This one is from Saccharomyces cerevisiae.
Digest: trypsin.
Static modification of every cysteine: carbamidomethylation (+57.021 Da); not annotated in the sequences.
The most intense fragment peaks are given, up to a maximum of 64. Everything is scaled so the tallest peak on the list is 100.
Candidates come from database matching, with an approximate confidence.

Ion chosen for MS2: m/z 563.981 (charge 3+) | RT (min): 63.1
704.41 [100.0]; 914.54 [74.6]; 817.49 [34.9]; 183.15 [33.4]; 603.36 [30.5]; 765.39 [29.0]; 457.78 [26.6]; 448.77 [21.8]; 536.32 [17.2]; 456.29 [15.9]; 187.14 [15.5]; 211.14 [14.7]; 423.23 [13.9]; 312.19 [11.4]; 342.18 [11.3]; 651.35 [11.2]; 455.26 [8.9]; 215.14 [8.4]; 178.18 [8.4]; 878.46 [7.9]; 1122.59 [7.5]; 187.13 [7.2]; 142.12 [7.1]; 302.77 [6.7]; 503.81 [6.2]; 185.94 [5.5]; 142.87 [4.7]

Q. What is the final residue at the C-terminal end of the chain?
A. The residue is arginine (R).

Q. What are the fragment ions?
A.
m/z 423.23: y3
m/z 536.32: y4
m/z 651.35: y5
m/z 765.39: y6
m/z 878.46: y7
m/z 1122.59: y9
m/z 342.18: b3
m/z 455.26: b4

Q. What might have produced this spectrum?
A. LNNILPFINDIFTR (0.99)

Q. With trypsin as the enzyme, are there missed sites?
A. Zero.